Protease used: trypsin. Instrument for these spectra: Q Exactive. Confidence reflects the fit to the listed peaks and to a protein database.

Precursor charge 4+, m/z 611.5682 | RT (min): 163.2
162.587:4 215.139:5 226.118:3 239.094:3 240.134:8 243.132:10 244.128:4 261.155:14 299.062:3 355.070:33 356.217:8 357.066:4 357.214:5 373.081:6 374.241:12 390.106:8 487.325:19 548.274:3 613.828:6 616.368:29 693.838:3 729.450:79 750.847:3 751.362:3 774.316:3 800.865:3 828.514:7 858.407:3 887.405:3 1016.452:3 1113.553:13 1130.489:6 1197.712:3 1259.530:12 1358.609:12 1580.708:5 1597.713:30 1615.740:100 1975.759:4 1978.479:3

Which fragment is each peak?
215.139,int(EL-CO)
240.134,b2-H2O
243.132,int(EL)
244.128,y2-NH3
261.155,y2
356.217,int(LEL)
357.214,b3
374.241,y3
390.106,int(C[Carbamidomethyl]ND)
487.325,y4
548.274,b9-H2O++
613.828,b10++
616.368,y5
693.838,b11++
729.450,y6
828.514,y7
1113.553,b9
1597.713,b13-H2O
1615.740,b13

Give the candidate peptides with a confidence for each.
EKVENELRDIC[Carbamidomethyl]NDVLELLNK
Chance of being right: 99%
Other contenders: none

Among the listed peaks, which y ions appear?
y2, y3, y4, y5, y6 and y7.

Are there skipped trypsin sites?
n = 2; after K2 and R8.

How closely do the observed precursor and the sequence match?
Computed m/z 611.5679, giving +0.5 ppm error.